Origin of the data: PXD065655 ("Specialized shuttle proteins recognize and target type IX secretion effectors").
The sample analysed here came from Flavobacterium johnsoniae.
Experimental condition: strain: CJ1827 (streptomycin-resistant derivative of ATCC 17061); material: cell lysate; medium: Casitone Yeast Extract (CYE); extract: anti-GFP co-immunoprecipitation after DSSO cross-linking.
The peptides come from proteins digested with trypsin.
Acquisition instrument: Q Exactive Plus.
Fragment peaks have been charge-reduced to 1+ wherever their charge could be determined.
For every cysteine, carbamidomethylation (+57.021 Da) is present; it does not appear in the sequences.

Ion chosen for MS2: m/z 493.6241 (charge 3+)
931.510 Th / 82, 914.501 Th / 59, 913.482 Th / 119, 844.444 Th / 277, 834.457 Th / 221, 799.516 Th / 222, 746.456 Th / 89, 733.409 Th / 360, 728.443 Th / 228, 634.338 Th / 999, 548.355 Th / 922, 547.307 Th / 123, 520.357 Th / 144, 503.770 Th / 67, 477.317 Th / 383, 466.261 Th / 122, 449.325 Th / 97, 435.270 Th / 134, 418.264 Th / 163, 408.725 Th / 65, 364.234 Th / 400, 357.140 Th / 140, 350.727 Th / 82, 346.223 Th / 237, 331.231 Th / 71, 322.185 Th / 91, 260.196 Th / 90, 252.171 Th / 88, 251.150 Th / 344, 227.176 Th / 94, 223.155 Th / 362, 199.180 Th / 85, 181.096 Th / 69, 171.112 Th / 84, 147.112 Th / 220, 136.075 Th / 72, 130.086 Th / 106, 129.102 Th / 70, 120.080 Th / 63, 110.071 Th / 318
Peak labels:
| m/z | ion |
|---|---|
| 147.112 | y1 +K |
| 260.196 | y2 +L |
| 331.231 | y3 +A |
| 418.264 | y4 +S |
| 547.307 | y5 +E |
| 634.338 | y6 +S |
| 733.409 | y7 +V |
| 834.457 | y8 +T |
| 931.510 | y9 +P |
| 466.261 | y9++ |
| 251.150 | b2 +HI |
| 364.234 | b3 +L |
| 477.317 | b4 +I |
| 548.355 | b5 +A |
| 746.456 | b7 +PT |
| 129.102 | y1-H2O |
| 130.086 | y1-NH3 |
| 408.725 | y8-H2O++ |
| 346.223 | b3-H2O |
| 728.443 | b7-H2O |
| 223.155 | a2 |
| 449.325 | a4 |
| 520.357 | a5 |
| 199.180 | IL-CO internal |
| 227.176 | IL internal |
| 110.071 | H immonium |
Interpretation: HILIAPTVSESALK (99%)
Mods: none | Formula: C67H115N17O20 | Calculated monoisotopic mass: 1477.8504 Da | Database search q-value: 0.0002 | Order not shown by the fragments: H1-I2